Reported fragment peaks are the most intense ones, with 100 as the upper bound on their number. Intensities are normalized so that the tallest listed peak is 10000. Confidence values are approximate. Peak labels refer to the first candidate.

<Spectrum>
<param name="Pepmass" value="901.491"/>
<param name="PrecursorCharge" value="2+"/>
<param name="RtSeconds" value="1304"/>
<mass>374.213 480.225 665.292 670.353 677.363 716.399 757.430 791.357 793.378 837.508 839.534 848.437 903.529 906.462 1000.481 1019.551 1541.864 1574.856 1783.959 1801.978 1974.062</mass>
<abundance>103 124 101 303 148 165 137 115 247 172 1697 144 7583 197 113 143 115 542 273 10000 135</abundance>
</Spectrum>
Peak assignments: 665.292 -> y5 | 793.378 -> y6 | 906.462 -> y7 | 1019.551 -> y8 | 1574.856 -> y14 | 670.353 -> b7 | 1801.978 -> prec
Candidate: LNSGLGQLILKEEMEK
Posterior probability: 90%
Alternative assignments: n/a
Chemical formula: C78H136N20O26S
Calculated mass: 1800.9655 Da
Intensity explained: 51%
Bond coverage: 6 of 15
Organism: Mus musculus
Measured neutral mass: 1800.967 Da

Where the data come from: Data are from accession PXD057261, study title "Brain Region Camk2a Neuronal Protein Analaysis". The sample comes from Mus musculus. Conditions of this sample: extract: BONCAT-labelled protein enrichment (DBCO beads). Protein cleavage by trypsin. Instrument of acquisition: timsTOF Pro.